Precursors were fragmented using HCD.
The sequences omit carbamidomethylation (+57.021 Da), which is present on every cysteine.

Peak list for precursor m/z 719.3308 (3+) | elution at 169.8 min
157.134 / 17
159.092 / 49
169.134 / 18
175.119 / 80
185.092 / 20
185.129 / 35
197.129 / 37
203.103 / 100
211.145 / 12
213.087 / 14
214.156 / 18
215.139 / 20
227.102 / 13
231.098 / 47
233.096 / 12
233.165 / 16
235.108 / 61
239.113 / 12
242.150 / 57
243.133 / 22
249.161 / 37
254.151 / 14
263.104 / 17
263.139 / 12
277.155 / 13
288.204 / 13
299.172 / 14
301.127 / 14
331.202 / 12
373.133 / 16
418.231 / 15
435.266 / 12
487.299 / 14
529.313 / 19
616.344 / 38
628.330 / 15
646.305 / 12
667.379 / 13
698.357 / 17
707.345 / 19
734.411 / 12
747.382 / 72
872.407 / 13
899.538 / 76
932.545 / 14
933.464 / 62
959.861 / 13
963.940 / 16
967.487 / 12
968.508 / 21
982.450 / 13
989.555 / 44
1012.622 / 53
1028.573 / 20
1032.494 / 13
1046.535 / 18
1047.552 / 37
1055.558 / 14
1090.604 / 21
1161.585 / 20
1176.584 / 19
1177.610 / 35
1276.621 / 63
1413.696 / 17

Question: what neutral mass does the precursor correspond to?
It comes to 2154.971 Da, via (m/z − 1.00728) × 3.

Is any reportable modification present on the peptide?
Nope.

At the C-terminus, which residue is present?
Arginine, R.

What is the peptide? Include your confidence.
1. TEADYYHTELWMEQALR, probability 0.99

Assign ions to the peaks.
159.092 imm(W); 175.119 y(1); 203.103 a(2); 213.087 b(2)-H2O; 231.098 b(2); 288.204 y(2); 487.299 y(4); 616.344 y(5); 707.345 y(11)++; 747.382 y(6); 933.464 y(7); 1413.696 y(11)

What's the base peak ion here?
The peak at m/z 203.103 comes from a(2), that is, the first 2 residues (TE), charge 1+, minus CO.

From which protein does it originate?
Prolyl 4-hydroxylase subunit alpha-1 (P4HA1, P13674), residues 176 to 192.